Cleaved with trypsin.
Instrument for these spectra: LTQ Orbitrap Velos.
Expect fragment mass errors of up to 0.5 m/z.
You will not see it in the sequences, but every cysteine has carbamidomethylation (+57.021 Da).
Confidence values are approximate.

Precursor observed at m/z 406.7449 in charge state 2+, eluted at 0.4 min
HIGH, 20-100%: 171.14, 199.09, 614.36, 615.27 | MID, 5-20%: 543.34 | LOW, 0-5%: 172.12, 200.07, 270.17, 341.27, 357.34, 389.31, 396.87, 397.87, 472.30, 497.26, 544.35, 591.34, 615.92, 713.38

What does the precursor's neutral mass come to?
By the relation M = (m/z − 1.00728) × 2, M is 811.475 Da.

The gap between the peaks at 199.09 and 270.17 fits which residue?
The residue mass of alanine (A) is 71.04, which matches the gap of 71.08.

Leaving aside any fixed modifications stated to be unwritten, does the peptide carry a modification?
No.

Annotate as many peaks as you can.
y4 = 472.30, y5 = 543.34, y6 = 614.36, y7 = 713.38, b2 = 199.09, b3 = 270.17, b4 = 341.27, a2 = 171.14, y5 isotope = 544.35, y6 isotope = 615.27

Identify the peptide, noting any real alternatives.
VVAAPVEK
Probability: 0.99
Next best: none in contention